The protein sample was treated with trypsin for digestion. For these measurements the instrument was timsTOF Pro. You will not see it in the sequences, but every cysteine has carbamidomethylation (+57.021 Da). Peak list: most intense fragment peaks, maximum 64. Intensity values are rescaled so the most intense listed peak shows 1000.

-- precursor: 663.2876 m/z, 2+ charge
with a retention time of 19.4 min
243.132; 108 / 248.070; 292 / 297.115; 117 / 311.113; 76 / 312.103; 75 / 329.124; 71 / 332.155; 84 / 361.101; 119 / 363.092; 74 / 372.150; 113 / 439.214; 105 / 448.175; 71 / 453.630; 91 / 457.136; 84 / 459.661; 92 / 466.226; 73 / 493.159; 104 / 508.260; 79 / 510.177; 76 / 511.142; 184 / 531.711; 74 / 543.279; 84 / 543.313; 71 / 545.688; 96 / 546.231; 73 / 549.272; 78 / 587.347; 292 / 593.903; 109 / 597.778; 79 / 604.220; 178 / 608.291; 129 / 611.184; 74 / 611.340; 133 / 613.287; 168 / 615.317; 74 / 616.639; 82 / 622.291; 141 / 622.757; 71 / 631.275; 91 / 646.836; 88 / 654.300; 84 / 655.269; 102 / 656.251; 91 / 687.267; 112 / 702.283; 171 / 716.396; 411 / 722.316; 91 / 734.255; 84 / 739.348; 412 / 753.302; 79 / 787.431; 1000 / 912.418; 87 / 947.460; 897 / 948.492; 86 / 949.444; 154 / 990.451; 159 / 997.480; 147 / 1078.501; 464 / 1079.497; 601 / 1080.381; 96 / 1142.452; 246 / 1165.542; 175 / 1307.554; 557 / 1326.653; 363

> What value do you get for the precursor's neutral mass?
Using (m/z − 1.00728) × 2, the mass is 1324.561 Da.

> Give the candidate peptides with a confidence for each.
#1 CSMCAENQVVK	near certain, 99%

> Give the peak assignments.
b2 248.070
b3-H2O 361.101
int ENQ 372.150
y5 587.347
y6 716.396
y7 787.431
y8 947.460
y9 1078.501
y9 M+1 1079.497
b9 1080.381
y10 1165.542

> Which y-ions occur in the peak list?
y5, y6, y7, y8, y9 and y10.